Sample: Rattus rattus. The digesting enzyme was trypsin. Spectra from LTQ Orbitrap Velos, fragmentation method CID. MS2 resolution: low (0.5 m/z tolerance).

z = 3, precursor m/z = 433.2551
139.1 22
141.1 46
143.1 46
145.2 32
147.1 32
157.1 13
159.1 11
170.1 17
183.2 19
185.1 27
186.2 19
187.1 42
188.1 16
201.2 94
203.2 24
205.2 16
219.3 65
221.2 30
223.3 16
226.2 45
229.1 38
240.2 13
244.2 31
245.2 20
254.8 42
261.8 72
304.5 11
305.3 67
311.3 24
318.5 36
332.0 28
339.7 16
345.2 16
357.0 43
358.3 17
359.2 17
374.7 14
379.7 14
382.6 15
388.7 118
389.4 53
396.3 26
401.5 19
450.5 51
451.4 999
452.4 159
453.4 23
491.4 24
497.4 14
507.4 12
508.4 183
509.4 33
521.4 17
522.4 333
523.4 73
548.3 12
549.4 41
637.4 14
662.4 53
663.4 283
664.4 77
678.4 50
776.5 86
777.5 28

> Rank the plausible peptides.
1) [iTRAQ8plex]-DAGDLAK[iTRAQ8plex]: fairly high

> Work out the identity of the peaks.
m/z 451.4: y(1) +K[iTRAQ8plex]
m/z 522.4: y(2) +A
m/z 491.4: b(2) +[iTRAQ8plex]-DA
m/z 663.4: b(4) +GD
m/z 776.5: b(5) +L
m/z 388.7: b(5)++
m/z 452.4: y(1) M+1
m/z 523.4: y(2) M+1
m/z 664.4: b(4) M+1
m/z 777.5: b(5) M+1

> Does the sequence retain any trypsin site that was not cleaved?
No, none.